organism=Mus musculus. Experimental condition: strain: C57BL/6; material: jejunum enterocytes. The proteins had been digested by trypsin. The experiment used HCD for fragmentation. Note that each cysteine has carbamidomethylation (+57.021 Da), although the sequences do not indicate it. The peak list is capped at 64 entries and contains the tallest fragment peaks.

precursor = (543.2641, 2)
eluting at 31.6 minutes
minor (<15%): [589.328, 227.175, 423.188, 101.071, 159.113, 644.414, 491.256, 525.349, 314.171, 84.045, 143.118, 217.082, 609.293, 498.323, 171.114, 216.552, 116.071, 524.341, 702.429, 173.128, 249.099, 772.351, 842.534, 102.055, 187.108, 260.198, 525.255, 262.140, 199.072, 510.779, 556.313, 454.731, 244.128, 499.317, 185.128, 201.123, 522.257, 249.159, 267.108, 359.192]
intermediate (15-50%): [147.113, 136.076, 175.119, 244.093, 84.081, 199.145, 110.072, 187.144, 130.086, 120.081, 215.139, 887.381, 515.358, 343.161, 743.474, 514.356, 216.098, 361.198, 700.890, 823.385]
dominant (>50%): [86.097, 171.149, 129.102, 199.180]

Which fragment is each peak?
ion	m/z
y1	147.113
y3	423.188
y4	522.257
y5	609.293
y6	772.351
y7	887.381
b2	199.145
b3	314.171
y1-H2O	129.102
y1-NH3	130.086
y3-CH4SO	359.192
y7-CH4SO	823.385
a2	171.149
imm. E-H2O	84.045
imm. K-NH3	84.081
imm. E	102.055
imm. Y	136.076

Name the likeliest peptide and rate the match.
VVDYSVM[+15.9949]EK
Confidence in the match: 0.99

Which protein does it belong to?
Baculoviral IAP repeat-containing protein 1a (Naip1, Q9QWK5), residues 928 to 936.

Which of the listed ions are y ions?
y1, y3, y4, y5, y6 and y7.

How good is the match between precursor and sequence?
Taking 543.2628 as the calculated m/z, the error equals +2.4 ppm.

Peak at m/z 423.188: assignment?
The peak at m/z 423.188 is y3: the last 3 residues (MEK), charge 1+.